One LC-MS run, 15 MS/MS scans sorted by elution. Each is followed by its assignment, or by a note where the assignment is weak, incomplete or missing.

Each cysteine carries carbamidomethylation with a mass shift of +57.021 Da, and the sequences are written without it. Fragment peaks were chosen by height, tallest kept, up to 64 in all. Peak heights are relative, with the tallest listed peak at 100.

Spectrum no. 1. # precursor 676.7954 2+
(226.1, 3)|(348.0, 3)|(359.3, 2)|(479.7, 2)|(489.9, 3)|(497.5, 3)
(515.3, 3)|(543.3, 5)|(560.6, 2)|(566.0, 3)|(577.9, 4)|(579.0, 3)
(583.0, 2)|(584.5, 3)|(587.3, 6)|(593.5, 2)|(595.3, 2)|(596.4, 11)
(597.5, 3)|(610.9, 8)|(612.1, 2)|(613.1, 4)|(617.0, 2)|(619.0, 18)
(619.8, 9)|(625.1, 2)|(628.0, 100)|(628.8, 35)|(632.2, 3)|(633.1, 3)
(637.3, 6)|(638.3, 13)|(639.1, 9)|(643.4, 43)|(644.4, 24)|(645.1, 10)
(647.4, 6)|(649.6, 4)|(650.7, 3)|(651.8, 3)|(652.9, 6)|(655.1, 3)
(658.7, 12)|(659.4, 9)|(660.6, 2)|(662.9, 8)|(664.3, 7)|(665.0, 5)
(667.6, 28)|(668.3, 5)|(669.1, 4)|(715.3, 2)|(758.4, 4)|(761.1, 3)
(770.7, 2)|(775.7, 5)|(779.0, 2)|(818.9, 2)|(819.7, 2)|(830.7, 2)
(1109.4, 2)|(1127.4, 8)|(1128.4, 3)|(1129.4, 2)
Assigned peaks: no ion series assigned
ID: no confident match

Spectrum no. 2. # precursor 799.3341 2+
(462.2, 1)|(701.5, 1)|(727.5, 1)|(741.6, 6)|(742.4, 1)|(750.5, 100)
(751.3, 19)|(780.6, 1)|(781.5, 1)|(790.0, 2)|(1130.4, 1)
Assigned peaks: [(750.5, "precursor-H3PO4^2")]
ID: SGS[+79.9663]RPQSPSGDAESR
Match confidence: unlikely, 35%
Close rivals: SGSRPQS[+79.9663]PSGDAESR (unlikely, 30%); S[+79.9663]GSRPQSPSGDAESR (unlikely, 20%)

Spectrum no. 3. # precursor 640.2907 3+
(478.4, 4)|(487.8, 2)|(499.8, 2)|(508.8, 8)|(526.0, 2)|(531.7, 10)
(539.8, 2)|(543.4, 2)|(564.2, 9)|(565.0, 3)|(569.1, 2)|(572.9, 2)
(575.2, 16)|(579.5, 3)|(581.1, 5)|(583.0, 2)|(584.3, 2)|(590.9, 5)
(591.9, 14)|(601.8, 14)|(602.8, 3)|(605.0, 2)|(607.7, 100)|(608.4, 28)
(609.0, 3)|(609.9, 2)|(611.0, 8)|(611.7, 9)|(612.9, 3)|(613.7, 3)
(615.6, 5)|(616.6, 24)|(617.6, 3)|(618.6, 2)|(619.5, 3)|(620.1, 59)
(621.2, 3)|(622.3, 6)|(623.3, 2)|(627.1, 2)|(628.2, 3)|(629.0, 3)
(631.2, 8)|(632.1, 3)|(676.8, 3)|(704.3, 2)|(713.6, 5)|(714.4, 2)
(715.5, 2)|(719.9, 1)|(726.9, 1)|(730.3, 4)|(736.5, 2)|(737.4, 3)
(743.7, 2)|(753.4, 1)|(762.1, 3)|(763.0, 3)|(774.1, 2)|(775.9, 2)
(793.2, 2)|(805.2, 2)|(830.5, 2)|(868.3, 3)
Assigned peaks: [(608.4, "b10^2"), (508.8, "y9^2 or y13^3"), (607.7, "precursor-H3PO4^3")]
ID: LDS[+79.9663]PSRS[+79.9663]PSKVEVTEK
Match confidence: likely, 75%
Close rivals: LDS[+79.9663]PSRSPS[+79.9663]KVEVTEK (unlikely, 5%)

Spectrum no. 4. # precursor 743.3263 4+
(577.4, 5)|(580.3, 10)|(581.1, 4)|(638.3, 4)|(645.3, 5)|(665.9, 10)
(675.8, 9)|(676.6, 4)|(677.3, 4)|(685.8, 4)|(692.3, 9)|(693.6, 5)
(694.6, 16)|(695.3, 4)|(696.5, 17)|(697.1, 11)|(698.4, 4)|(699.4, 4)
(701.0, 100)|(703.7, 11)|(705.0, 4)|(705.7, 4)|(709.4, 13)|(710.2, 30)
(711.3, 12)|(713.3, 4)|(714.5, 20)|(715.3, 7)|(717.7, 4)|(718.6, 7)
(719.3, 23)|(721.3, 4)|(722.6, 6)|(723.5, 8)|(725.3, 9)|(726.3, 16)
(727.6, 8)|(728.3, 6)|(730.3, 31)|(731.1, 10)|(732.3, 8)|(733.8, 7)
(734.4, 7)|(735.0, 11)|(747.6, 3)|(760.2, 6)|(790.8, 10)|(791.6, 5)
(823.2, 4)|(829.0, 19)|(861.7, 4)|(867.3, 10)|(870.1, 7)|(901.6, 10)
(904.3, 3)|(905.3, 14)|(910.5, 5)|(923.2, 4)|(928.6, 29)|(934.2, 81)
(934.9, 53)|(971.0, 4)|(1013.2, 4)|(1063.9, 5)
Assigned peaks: [(577.4, "y5"), (675.8, "y18^3"), (790.8, "y21^3 +EDT"), (829.0, "y22^3 +N"), (867.3, "y23^3 +D"), (905.3, "y24^3 +N"), (934.2, "y25^3 +S"), (730.3, "b7"), (934.9, "b18^2"), (726.3, "y6-H2O"), (719.3, "precursor-H3PO4^4")]
ID: AVSNDNEDTNGDGVHEITSRDS[+79.9663]PVHPK
Match confidence: likely, 80%
Close rivals: AVSNDNEDTNGDGVHEITS[+79.9663]RDSPVHPK (unlikely, 10%)

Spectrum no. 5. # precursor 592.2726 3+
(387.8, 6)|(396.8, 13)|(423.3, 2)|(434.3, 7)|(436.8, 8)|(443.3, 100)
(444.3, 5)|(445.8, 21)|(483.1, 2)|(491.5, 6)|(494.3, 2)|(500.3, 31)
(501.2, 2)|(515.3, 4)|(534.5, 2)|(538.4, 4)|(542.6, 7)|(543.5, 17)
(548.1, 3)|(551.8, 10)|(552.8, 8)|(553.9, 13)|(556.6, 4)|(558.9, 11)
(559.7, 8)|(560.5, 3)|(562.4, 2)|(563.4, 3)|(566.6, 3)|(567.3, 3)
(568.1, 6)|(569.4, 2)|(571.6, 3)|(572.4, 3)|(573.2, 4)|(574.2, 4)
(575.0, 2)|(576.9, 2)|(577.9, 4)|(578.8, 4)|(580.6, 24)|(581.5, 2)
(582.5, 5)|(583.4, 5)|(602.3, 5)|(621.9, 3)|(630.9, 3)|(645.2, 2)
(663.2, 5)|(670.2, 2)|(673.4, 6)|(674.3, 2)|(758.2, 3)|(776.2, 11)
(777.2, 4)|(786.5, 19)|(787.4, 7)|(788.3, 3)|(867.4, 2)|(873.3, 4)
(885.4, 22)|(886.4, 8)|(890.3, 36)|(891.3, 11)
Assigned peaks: [(515.3, "y5"), (602.3, "y6 +S"), (673.4, "y7 +A"), (885.4, "y9 +PD"), (443.3, "y9^2"), (500.3, "y10^2 +N"), (663.2, "b6"), (776.2, "b7 +L"), (890.3, "b8 +N"), (445.8, "b8^2"), (551.8, "b10^2 +PD"), (396.8, "b8-H3PO4^2"), (436.8, "b8-H2O^2"), (538.4, "b11-H3PO4^2"), (674.3, "y7+i"), (777.2, "b7+i"), (886.4, "y9+i"), (891.3, "b8+i")]
ID: SHSS[+79.9663]PSLNPDASPVTAK
Match confidence: possible, 50%
Close rivals: S[+79.9663]HSSPSLNPDASPVTAK (unlikely, 25%); SHS[+79.9663]SPSLNPDASPVTAK (unlikely, 15%)

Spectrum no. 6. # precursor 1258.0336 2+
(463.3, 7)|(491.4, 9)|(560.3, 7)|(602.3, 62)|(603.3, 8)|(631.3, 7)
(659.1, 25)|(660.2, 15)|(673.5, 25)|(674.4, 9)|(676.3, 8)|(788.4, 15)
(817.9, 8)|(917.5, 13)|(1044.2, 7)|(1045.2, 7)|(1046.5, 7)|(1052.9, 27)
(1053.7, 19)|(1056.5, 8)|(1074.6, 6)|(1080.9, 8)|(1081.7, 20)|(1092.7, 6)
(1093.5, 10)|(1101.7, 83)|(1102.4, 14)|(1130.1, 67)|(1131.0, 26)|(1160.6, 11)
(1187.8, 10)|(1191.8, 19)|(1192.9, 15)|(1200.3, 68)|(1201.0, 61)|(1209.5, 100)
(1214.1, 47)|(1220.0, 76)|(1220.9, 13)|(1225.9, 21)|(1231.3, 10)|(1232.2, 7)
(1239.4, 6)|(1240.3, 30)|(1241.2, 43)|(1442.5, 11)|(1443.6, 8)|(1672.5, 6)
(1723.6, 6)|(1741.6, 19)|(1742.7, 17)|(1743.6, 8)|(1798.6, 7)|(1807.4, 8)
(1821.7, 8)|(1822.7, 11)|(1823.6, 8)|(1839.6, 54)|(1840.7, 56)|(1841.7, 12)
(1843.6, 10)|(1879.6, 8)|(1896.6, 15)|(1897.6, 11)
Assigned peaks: [(602.3, "y6"), (673.5, "y7 +A"), (788.4, "y8 +D"), (917.5, "y9 +E"), (1046.5, "y10 +E"), (1160.6, "y11 +N"), (1442.5, "y13 +S[+79.9663]D"), (1839.6, "y17"), (1101.7, "y21^2"), (1130.1, "y22^2 +G"), (676.3, "b7"), (1240.3, "b12"), (1741.6, "y17-H3PO4"), (1821.7, "y17-H2O"), (1822.7, "y17-NH3"), (1044.2, "y20-H2O^2"), (1092.7, "y21-H2O^2"), (1080.9, "y22-H3PO4^2"), (491.4, "b5-NH3"), (659.1, "b7-NH3"), (1056.5, "b11-NH3"), (1896.6, "b18-NH3"), (1052.9, "y20^2 or y21-H3PO4^2"), (1209.5, "precursor-H3PO4^2"), (603.3, "y6+i"), (674.4, "y7+i"), (1443.6, "y13+i"), (1823.6, "y17-NH3+i"), (1840.7, "y17+i"), (1897.6, "b18-NH3+i")]
ID: QQGPPPAPANDS[+79.9663]DNEEDAPASSLK
Match confidence: confident, 99%

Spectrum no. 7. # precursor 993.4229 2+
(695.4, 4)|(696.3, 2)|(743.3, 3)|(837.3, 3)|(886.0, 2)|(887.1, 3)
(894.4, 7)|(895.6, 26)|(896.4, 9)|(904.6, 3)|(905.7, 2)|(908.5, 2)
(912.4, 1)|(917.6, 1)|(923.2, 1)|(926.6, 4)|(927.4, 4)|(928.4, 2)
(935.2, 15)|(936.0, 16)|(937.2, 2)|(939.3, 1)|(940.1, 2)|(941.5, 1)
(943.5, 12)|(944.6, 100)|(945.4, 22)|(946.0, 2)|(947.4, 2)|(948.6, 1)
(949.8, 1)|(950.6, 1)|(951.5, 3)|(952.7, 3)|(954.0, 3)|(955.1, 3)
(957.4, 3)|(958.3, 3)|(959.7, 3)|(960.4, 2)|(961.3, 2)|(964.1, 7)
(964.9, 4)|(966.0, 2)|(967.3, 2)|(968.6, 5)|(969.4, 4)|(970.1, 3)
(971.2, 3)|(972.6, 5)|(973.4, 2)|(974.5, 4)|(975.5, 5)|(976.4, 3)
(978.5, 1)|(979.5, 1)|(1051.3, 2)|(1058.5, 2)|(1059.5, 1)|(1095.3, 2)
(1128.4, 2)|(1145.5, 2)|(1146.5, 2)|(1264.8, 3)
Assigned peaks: [(935.2, "b8"), (837.3, "b8-H3PO4"), (894.4, "b9-H3PO4"), (974.5, "b9-H2O"), (944.6, "precursor-H3PO4^2")]
ID: IASETHS[+79.9663]EGSEYEELPK
Match confidence: unlikely, 35%
Close rivals: IAS[+79.9663]ETHSEGSEYEELPK (unlikely, 25%); IASETHSEGS[+79.9663]EYEELPK (unlikely, 15%); IASET[+79.9663]HSEGSEYEELPK (unlikely, 10%)

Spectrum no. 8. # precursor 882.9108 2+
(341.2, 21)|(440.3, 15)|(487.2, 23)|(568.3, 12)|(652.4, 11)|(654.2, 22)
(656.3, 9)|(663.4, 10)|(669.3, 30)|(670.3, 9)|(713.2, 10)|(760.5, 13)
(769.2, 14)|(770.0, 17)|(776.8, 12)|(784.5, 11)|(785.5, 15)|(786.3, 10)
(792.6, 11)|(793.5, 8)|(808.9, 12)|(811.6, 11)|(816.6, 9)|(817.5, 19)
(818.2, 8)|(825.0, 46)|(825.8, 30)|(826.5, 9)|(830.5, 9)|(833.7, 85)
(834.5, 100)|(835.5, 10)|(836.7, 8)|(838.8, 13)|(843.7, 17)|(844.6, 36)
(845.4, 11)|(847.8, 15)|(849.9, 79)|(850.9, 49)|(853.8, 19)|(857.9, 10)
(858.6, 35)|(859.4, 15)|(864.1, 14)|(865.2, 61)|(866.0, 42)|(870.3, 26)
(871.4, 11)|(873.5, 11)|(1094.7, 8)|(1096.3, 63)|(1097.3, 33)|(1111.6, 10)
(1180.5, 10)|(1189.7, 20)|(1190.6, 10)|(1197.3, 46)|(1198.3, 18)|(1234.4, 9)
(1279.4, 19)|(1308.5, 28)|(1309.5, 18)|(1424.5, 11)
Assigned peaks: [(487.2, "y4"), (654.2, "y5 +S[+79.9663]"), (870.3, "y7 +SE"), (1096.3, "y9 +PE"), (1197.3, "y10 +T"), (663.4, "y11^2 +Q"), (1424.5, "y12 +V"), (341.2, "b3 +NIL"), (440.3, "b4 +V"), (568.3, "b5 +Q"), (669.3, "b6 +T"), (1111.6, "b10"), (1308.5, "y11-NH3"), (776.8, "y14-H3PO4^2"), (652.4, "b6-NH3"), (1180.5, "b11-H3PO4"), (833.7, "precursor-H3PO4^2"), (670.3, "b6+i"), (871.4, "y7+i"), (1097.3, "y9+i"), (1198.3, "y10+i"), (1309.5, "y11-NH3+i")]
ID: NILVQTPESES[+79.9663]PQSR
Match confidence: probable, 95%
Close rivals: NILVQTPESESPQS[+79.9663]R (unlikely, 5%)

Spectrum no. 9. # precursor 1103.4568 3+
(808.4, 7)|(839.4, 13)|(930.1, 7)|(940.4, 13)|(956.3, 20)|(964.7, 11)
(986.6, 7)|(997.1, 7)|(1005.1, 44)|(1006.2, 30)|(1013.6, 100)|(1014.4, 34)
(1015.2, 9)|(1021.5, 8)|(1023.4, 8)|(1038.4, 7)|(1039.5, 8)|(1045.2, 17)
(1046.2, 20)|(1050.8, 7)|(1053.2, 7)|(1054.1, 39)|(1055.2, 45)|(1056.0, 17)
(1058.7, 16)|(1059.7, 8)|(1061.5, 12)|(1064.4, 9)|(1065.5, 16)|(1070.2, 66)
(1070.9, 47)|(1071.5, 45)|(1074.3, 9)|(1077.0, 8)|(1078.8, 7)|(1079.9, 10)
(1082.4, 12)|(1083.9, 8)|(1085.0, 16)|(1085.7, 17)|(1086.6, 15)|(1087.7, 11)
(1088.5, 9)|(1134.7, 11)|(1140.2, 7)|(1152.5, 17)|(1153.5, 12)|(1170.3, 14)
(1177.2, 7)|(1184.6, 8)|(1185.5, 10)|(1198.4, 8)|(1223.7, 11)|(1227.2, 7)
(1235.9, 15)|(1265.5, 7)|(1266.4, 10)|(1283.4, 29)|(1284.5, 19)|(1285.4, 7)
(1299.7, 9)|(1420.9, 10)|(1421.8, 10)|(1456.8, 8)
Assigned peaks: [(956.3, "y8"), (1198.4, "y10 +NQ"), (1013.6, "y18^2"), (1070.2, "y19^2 +L"), (1134.7, "y20^2 +E"), (1235.9, "y22^2 +TT"), (1299.7, "y23^2 +Q"), (1420.9, "y25^2 +DQ"), (1456.8, "y26^2 +A"), (839.4, "b8"), (940.4, "b9 +T"), (1170.3, "b11 +TE"), (1283.4, "b12 +L"), (1177.2, "b22^2"), (986.6, "y9-H3PO4"), (1085.7, "y20-H3PO4^2"), (1023.4, "b10-H2O"), (1152.5, "b11-H2O"), (1265.5, "b12-H2O"), (964.7, "y17^2 or y18-H3PO4^2"), (1070.9, "precursor-H3PO4^3"), (1153.5, "b11-H2O+i"), (1284.5, "b12+i")]
ID: [-17.0265]-QADVADQQTTELPAENGETENQS[+79.9663]PASEEEK
Match confidence: likely, 80%
Close rivals: [-17.0265]-QADVADQQTTELPAENGETENQSPAS[+79.9663]EEEK (unlikely, 10%)

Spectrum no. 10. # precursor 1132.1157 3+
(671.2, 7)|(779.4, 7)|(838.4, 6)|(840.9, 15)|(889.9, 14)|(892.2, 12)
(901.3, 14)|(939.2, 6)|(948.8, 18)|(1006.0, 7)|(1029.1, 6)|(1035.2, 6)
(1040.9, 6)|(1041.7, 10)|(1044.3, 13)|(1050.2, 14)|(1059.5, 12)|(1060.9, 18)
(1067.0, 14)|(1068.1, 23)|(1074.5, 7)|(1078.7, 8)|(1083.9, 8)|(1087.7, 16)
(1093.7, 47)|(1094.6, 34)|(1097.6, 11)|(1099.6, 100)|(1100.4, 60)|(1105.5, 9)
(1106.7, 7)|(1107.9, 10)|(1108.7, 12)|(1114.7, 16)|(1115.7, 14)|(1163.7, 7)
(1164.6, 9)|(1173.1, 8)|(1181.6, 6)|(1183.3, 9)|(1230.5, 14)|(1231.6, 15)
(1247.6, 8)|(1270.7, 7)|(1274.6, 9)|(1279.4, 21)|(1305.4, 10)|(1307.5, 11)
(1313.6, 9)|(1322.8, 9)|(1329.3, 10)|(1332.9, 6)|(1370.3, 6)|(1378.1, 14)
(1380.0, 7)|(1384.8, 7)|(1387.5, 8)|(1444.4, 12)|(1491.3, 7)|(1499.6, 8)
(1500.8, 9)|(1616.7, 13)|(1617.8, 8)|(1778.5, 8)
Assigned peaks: [(671.2, "y5"), (901.3, "y7 +DD"), (1183.3, "y9 +S[+79.9663]D"), (1778.5, "y14"), (889.9, "y14^2"), (939.2, "y15^2 +V"), (1044.3, "y17^2 +PL"), (1108.7, "y18^2 +K"), (1173.1, "y19^2 +E"), (1230.5, "y20^2 +D"), (1322.8, "y22^2 +SP"), (1500.8, "y25^2 +LDQ"), (838.4, "b8"), (1307.5, "b12"), (1616.7, "b15 +PLV"), (1247.6, "b22^2"), (1305.4, "b23^2 +D"), (840.9, "y14-H3PO4^2"), (1059.5, "y18-H3PO4^2"), (1499.6, "b14-H2O"), (1097.6, "b20-H2O^2"), (1279.4, "y21^2 or a12"), (1313.6, "b24-H3PO4^2 or y22-H2O^2"), (1444.4, "y24^2 or b26-H3PO4^2"), (1099.6, "precursor-H3PO4^3"), (1617.8, "b15+i")]
ID: GYSSLDQSPDEKPLVALDT[+79.9663]DS[+79.9663]DDDFDM[+15.9949]SR
Match confidence: probable, 90%

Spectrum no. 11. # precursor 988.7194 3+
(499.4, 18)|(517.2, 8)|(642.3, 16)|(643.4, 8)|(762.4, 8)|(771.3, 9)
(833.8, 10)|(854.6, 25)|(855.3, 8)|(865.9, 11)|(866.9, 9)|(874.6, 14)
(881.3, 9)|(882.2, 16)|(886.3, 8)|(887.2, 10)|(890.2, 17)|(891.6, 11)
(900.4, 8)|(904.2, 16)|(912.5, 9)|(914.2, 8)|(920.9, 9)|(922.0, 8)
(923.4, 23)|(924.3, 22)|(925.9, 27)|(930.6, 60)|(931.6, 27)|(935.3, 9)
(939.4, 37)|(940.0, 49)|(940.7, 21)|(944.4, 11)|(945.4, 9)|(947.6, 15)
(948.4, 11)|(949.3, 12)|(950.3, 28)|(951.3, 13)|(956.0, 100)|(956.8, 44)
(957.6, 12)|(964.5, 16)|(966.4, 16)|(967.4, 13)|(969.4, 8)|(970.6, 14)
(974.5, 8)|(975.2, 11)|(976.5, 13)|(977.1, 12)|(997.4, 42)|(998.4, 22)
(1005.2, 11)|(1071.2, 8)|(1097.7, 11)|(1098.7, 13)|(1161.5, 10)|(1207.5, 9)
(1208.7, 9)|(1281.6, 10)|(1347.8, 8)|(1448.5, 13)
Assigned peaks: [(642.3, "y5"), (771.3, "y6 +E"), (900.4, "y7 +E"), (997.4, "y8 +P"), (499.4, "y8^2"), (1207.5, "y10 +PL"), (854.6, "y14^2"), (947.6, "y16^2 +SV"), (1005.2, "y17^2 +D"), (1071.2, "b9"), (935.3, "b17-H3PO4^2"), (1161.5, "b21-H3PO4^2"), (1281.6, "b22-H2O^2"), (904.2, "y15^2 or y23^3"), (1097.7, "b19^2 or y19^2"), (956.0, "precursor-H3PO4^3"), (643.4, "y5+i"), (998.4, "y8+i")]
ID: S[+79.9663]STCS[+79.9663]SGEDSVFSHEPLPEEPCLPR
Match confidence: unlikely, 15%
Close rivals: S[+79.9663]STCSS[+79.9663]GEDSVFSHEPLPEEPCLPR (unlikely, 15%); S[+79.9663]S[+79.9663]TCSSGEDSVFSHEPLPEEPCLPR (unlikely, 10%); SS[+79.9663]TCS[+79.9663]SGEDSVFSHEPLPEEPCLPR (unlikely, 10%)

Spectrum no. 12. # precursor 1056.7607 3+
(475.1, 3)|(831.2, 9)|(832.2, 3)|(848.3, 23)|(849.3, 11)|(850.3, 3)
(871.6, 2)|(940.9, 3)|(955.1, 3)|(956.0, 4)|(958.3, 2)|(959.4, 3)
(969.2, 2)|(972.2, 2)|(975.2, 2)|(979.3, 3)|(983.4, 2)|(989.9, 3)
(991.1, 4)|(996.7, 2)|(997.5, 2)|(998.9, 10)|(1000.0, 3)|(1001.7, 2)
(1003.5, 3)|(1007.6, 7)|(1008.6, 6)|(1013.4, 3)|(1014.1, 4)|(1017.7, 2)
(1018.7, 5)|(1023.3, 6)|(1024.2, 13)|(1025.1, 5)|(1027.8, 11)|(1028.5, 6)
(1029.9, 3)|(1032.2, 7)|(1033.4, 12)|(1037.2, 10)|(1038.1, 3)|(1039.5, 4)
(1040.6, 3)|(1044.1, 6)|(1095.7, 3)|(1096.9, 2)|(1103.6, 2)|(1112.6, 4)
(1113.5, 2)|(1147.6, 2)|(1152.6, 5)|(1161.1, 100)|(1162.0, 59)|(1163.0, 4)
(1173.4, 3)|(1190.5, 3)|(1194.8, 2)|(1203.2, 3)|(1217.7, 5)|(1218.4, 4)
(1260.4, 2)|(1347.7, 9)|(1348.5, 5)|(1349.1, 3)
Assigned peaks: [(979.3, "y8"), (1161.1, "y20^2"), (1217.7, "y21^2 +I"), (1347.7, "y23^2 +PY"), (475.1, "b4"), (848.3, "b7 +PYI"), (1173.4, "b10 +PEV"), (831.2, "b7-NH3"), (1024.2, "precursor-H3PO4^3"), (832.2, "b7-NH3+i"), (849.3, "b7+i")]
ID: NCEAPYIPEVSS[+79.9663]PTDTSNFDVDDDCLK
Match confidence: likely, 75%
Close rivals: NCEAPYIPEVS[+79.9663]SPTDTSNFDVDDDCLK (unlikely, 5%)

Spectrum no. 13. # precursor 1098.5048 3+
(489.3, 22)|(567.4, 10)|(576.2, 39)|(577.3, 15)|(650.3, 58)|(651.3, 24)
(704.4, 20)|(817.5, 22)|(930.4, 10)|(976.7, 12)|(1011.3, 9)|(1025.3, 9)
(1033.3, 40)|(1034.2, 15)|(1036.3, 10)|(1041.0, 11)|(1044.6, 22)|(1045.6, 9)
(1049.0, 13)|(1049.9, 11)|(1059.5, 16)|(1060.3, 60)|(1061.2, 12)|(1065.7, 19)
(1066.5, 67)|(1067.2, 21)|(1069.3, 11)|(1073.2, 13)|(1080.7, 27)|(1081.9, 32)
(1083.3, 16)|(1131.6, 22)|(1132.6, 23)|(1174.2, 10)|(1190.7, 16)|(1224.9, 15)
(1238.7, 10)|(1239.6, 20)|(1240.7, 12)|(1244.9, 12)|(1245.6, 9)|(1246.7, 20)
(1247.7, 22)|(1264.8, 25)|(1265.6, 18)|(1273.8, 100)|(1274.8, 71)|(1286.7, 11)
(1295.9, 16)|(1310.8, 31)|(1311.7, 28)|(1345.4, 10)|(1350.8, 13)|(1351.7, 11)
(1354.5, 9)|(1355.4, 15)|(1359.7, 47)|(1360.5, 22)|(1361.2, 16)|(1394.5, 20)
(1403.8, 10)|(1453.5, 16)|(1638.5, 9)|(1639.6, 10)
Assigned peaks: [(489.3, "y5"), (576.2, "y6 +S"), (704.4, "y7 +Q"), (817.5, "y8 +L"), (930.4, "y9 +L"), (1044.6, "y10 +N"), (1131.6, "y11 +S"), (1036.3, "y20^2"), (567.4, "b6"), (1081.9, "b21^2"), (1295.9, "b25^2"), (1359.7, "b26^2 +Q"), (650.3, "b7-H2O"), (1033.3, "b21-H3PO4^2"), (1246.7, "b25-H3PO4^2"), (1286.7, "b25-H2O^2"), (1310.8, "b26-H3PO4^2"), (976.7, "b20-H3PO4^2 or y19-H2O^2"), (1350.8, "y27-H3PO4^2 or b26-H2O^2"), (577.3, "y6+i"), (651.3, "b7-H2O+i"), (1045.6, "y10+i")]
ID: HSVTAATPPPS[+79.9663]PTSGES[+79.9663]GDLLSNLLQSPSSAK
Match confidence: unlikely, 30%
Close rivals: HSVTAATPPPS[+79.9663]PTS[+79.9663]GESGDLLSNLLQSPSSAK (unlikely, 15%); HSVTAAT[+79.9663]PPPS[+79.9663]PTSGESGDLLSNLLQSPSSAK (unlikely, 15%); HSVTAAT[+79.9663]PPPSPTSGES[+79.9663]GDLLSNLLQSPSSAK (unlikely, 10%)

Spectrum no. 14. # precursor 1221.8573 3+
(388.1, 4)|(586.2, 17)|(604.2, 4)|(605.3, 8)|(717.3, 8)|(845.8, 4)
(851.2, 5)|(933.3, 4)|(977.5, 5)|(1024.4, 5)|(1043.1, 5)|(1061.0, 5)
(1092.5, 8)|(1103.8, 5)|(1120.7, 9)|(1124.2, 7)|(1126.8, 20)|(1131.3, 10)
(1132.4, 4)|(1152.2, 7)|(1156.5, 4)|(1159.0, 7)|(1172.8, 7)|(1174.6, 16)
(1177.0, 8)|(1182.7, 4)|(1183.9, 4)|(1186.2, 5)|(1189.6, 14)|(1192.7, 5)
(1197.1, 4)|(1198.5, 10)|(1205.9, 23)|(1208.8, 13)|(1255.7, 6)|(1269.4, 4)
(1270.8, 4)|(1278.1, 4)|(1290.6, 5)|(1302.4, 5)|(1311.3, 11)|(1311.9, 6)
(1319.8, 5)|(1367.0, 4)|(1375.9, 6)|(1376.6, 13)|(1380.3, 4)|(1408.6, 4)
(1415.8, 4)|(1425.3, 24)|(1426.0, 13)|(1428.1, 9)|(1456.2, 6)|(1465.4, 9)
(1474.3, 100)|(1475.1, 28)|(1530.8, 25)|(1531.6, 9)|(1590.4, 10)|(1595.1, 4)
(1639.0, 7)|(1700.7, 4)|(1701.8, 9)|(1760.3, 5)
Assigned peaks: [(605.3, "y5"), (845.8, "y14^2"), (1103.8, "y19^2"), (1198.5, "y21^2 +ST"), (1255.7, "y22^2 +D"), (1319.8, "y23^2 +Q"), (1426.0, "y25^2 +VL"), (1474.3, "y26^2 +P"), (1530.8, "y27^2 +L"), (1639.0, "y29^2 +SE"), (1126.8, "y30^3 +T"), (388.1, "b3 +[+42.0106]-MIT"), (604.2, "b5 +SE"), (1269.4, "b11"), (1197.1, "b21^2"), (1270.8, "y23-H3PO4^2"), (1367.0, "y24-H2O^2"), (1120.7, "y30-H2O^3"), (586.2, "b5-H2O"), (1183.9, "b22-H3PO4^2"), (1465.4, "y26-H2O^2 or b26^2")]
ID: [+42.0106]-MITSELPVLQDSTNETTAHS[+79.9663]DAGS[+79.9663]ELEETEVK
Match confidence: possible, 50%
Close rivals: [+42.0106]-MITSELPVLQDSTNETTAHSDAGS[+79.9663]ELEET[+79.9663]EVK (unlikely, 5%); [+42.0106]-MITSELPVLQDSTNETT[+79.9663]AHSDAGS[+79.9663]ELEETEVK (unlikely, 5%); [+42.0106]-MITSELPVLQDSTNETT[+79.9663]AHS[+79.9663]DAGSELEETEVK (unlikely, 5%)

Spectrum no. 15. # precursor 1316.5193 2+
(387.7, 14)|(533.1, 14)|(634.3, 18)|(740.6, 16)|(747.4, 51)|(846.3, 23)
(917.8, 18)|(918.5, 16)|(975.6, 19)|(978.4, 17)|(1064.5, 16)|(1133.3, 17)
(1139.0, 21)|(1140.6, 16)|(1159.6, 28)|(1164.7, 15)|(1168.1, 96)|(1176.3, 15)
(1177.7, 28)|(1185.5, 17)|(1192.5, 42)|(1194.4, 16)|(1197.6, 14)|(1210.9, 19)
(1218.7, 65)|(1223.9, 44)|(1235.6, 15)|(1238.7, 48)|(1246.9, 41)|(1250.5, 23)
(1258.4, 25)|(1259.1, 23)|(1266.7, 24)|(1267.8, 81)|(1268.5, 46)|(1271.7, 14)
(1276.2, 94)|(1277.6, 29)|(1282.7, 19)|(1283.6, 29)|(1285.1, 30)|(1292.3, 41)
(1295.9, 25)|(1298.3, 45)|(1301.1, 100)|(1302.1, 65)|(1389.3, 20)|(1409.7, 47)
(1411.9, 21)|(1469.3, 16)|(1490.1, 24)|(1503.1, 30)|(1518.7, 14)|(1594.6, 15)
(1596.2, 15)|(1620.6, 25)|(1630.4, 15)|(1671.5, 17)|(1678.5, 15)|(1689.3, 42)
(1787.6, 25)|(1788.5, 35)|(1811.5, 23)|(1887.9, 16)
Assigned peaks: [(533.1, "y5"), (634.3, "y6 +T"), (747.4, "y7 +L"), (846.3, "y8 +V"), (1064.5, "y10 +M[+15.9949]A"), (1177.7, "y11 +L"), (1518.7, "y14 +PED"), (1185.5, "y21^2"), (1159.6, "y11-H2O"), (1787.6, "b16-H3PO4"), (1267.8, "precursor-H3PO4^2")]
ID: YVEDTDGS[+79.9663]S[+79.9663]PEDLM[+15.9949]AVLTGAEEK
Match confidence: likely, 70%
Close rivals: YVEDT[+79.9663]DGSS[+79.9663]PEDLM[+15.9949]AVLTGAEEK (unlikely, 20%); YVEDT[+79.9663]DGS[+79.9663]SPEDLM[+15.9949]AVLTGAEEK (unlikely, 5%)

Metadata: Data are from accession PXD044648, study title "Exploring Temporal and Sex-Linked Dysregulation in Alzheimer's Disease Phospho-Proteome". The analysed material came from Mus musculus. Conditions of this sample: material: hippocampus; time: 9 months of age; extract: TiO2-enriched phosphopeptides. The protease here was trypsin. Fragmentation by CID; spectra measured on LTQ Orbitrap Elite. Fragments were measured at unit resolution, so match them within 0.5 m/z.